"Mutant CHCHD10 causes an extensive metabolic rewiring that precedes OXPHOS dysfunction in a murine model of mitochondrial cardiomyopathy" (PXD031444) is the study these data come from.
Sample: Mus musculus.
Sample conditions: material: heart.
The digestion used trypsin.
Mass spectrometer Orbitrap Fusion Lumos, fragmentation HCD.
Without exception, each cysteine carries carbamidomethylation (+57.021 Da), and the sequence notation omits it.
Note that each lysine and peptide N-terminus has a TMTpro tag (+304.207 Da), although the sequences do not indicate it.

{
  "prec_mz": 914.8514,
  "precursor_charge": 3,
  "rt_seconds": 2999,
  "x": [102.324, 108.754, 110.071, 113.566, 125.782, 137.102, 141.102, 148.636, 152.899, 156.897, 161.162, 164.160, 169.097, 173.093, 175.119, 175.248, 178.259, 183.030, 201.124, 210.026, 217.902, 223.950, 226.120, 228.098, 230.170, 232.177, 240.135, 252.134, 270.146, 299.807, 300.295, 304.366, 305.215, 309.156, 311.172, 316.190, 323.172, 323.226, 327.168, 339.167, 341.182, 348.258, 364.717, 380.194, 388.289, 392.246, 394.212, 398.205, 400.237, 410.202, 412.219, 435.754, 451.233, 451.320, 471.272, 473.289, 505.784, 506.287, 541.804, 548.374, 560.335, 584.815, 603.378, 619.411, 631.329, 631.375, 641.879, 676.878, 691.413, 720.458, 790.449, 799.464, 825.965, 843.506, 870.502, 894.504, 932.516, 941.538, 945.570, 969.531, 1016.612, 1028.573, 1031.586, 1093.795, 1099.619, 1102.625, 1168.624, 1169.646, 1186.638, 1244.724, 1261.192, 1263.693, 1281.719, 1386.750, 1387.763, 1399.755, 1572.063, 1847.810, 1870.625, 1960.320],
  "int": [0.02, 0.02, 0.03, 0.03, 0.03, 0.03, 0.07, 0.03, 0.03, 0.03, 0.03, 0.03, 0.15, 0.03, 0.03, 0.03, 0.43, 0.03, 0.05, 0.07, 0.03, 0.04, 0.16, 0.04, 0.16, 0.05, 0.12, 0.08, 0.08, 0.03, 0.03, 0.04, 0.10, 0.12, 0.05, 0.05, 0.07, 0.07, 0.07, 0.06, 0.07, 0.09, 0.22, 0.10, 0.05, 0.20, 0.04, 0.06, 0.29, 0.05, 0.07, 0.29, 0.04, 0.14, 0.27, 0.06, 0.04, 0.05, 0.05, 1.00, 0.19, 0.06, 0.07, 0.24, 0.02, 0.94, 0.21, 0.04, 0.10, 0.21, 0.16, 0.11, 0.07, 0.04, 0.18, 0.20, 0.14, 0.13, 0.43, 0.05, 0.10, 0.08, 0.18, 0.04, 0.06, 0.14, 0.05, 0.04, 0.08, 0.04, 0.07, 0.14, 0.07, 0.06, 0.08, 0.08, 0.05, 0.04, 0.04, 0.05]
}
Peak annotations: 451.32 [y1] | 548.37 [y2] | 619.41 [y3] | 720.46 [y4] | 945.57 [y6] | 473.29 [y6²⁺] | 1016.61 [y7] | 392.25 [b1] | 560.34 [b3] | 631.38 [b4] | 799.46 [b6] | 870.50 [b7] | 941.54 [b8] | 1028.57 [b9] | 1186.64 [b11] | 1386.75 [b13] | 1168.62 [b11-H2O] | 1281.72 [b12-H2O] | 603.38 [a4] | 240.14 [PAA internal] | 252.13 [PAT-H2O internal] | 270.15 [PAT internal] | 309.16 [PQT-H2O internal] | 311.17 [AAPA internal] | 327.17 [PQT internal] | 341.18 [PATA internal] | 398.21 [APQT internal] | 412.22 [PATAA internal] | 305.22 [whole tag] | 1387.76 [b13 13C]
Likeliest peptide: SPAAPAAASASLSPATAAPQTAPK 0.99
Modified residues: only the fixed ones | Chemical formula: C108[13C]14H202N28[15N]4O38 | Theoretical neutral mass: 2741.5209 Da | Cleavages seen: 15 of 23 | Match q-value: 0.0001 | Protein match: Nascent polypeptide-associated complex subunit alpha, muscle-specific form (Naca, P70670) | Position in protein: 1647-1670 | Organism: Mus musculus